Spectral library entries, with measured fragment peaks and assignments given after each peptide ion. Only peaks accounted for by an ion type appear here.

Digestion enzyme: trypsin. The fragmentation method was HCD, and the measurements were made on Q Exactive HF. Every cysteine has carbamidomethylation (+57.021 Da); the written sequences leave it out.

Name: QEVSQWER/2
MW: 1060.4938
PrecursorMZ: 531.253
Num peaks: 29
101.0713 78 a1
159.1131 19 internal-VS-28
175.1189 346 y1
187.1075 40 internal-VS
198.0872 26 internal-SQ-18
216.0983 115 internal-SQ
230.1136 138 a2
240.0977 295 b2-18
241.0818 128 b2-17
258.1071 155 b2
304.1608 147 y2
339.1662 98 b3-18
340.1483 189 b3-17
344.6539 24 y5-17(2+)
353.1696 26 y5(2+)
426.1993 26 b4-18
427.1827 45 b4-17
473.2121 38 y3-17
490.2403 455 y3
522.2488 937 p-18(2+)
554.2571 24 b5-18
600.2858 23 y4-18
601.2775 37 y4-17
618.2985 203 y4
687.3260 35 y5-18
688.3066 83 y5-17
705.3311 999 y5
804.3981 538 y6
933.4449 97 y7
Certainty: 0.99

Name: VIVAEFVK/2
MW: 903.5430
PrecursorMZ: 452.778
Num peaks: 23
120.0808 17 immonium F
129.1024 20 y1-18
130.0867 19 y1-17
143.1175 18 internal-VA-28
147.1125 54 y1
171.1127 61 internal-VA
185.1648 999 a2
201.0861 18 internal-AE
213.1598 355 b2
219.1496 12 internal-FV-28
246.1812 95 y2
247.1443 12 internal-FV
277.1172 47 internal-EF
300.1560 116 internal-VAE
348.1549 88 internal-AEF
376.1835 11 internal-EFV
393.2506 120 y3
447.2238 192 internal-VAEF
504.2800 14 y4-18
522.2913 89 y4
593.3288 273 y5
692.3979 907 y6
805.4802 98 y7
Certainty: 0.99

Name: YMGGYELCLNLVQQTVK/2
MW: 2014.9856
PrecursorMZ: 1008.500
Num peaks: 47
129.1023 34 y1-18
130.0864 69 y1-17
136.0758 459 immonium Y
147.1128 192 y1
221.0922 34 internal-GY
228.1345 32 internal-LN
246.0908 62 internal-MGG
246.1807 161 y2
267.1160 589 a2
274.1213 35 internal-LC
278.1142 197 internal-GGY
293.1127 110 internal-YE
295.1108 161 b2
347.2291 308 y3
350.1344 95 internal-GYE
352.1313 96 b3
381.1579 178 a4
406.1970 67 internal-YEL
407.1555 176 internal-GGYE
409.1534 231 b4
458.2606 86 y4-17
475.2874 274 y4
501.2523 41 internal-LCLN
544.2217 337 a5
572.2202 116 b5
585.3364 96 y5-18
586.3204 191 y5-17
603.3452 672 y5
673.2653 67 a6
701.2585 151 b6
702.4119 449 y6
814.3432 129 b7
815.4924 254 y7
929.5420 615 y8
974.3682 78 b8
1042.6284 455 y9
1087.4612 36 b9
1185.6310 34 y10-17
1202.6586 999 y10
1314.5796 77 b11
1315.7495 632 y11
1413.6638 33 b12
1426.7528 35 y12-18
1444.7849 352 y12
1607.8438 78 y13
1664.8610 31 y14
1721.9025 157 y15
Certainty: 0.99

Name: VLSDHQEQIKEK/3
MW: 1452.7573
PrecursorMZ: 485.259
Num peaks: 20
101.0708 52 immonium Q
110.0715 102 immonium H
129.1023 442 y1-18
130.0860 49 y1-17
147.1127 180 y1
185.1650 999 a2
213.1593 259 b2
258.1451 185 y2-18
276.1557 236 y2
404.2512 218 y3
468.1830 89 internal-SDHQ
520.2828 431 y8(2+)
577.7982 60 y9(2+)
612.3036 180 y10-18(2+)
621.3105 935 y10(2+)
668.8434 65 y11-18(2+)
669.3321 73 y11-17(2+)
677.8558 555 y11(2+)
774.4363 62 y6
902.4955 108 y7
Certainty: 0.99

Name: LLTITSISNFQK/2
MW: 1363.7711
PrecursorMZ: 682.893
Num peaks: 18
120.0810 999 immonium F
129.1027 238 y1-18
130.0857 167 y1-17
147.1126 276 y1
187.1440 519 internal-LT-28
199.1809 974 a2
201.1234 289 internal-SI
215.1384 185 internal-LT
227.1758 672 b2
310.2141 604 b3-18
328.2257 481 b3
536.2744 135 y4
623.3224 147 y5
736.3984 165 y6
823.4301 286 y7
924.4759 905 y8
1037.5723 228 y9
1138.6207 519 y10
Certainty: 0.99